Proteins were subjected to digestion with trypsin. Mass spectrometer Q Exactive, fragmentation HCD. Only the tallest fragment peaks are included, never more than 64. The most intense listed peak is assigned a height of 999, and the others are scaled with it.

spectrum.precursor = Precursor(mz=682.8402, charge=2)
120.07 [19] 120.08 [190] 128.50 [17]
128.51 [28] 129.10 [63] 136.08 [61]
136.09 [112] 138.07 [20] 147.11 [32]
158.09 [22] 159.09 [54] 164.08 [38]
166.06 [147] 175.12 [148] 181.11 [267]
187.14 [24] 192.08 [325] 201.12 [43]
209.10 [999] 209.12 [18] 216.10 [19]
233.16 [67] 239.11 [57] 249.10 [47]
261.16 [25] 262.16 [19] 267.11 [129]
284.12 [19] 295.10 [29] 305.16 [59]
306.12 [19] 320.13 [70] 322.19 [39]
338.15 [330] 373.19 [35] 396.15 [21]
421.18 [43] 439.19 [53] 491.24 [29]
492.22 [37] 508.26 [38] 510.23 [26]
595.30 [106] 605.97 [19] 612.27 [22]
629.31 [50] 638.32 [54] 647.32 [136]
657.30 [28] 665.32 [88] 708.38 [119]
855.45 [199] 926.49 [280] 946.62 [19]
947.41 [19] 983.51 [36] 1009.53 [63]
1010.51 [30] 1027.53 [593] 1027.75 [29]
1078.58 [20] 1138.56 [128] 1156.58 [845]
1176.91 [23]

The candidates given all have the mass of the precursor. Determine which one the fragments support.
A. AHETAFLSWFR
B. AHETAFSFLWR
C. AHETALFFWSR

A, peptide AHETAFLSWFR.

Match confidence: 99%
Matched peaks: y1 +R (175.12), y2 +F (322.19), y3 +W (508.26), y4 +S (595.30), y5 +L (708.38), y6 +F (855.45), y7 +A (926.49), y8 +T (1027.53), y9 +E (1156.58), y10^2 +H (647.32), b2 +AH (209.10), b3 +E (338.15), b4 +T (439.19), b5 +A (510.23), b6 +F (657.30), y1-17 (158.09), y2-17 (305.16), y3-17 (491.24), y8-18 (1009.53), y8-17 (1010.51), y9-18 (1138.56), y10-18^2 (638.32), b3-18 (320.13), b4-18 (421.18), b5-18 (492.22), a2 (181.11), a6 (629.31), LS internal (201.12), FL-28 internal (233.16), HE-28 internal (239.11), HE-18 internal (249.10), FL internal (261.16), HE internal (267.11), F immonium (120.08), W immonium (159.09)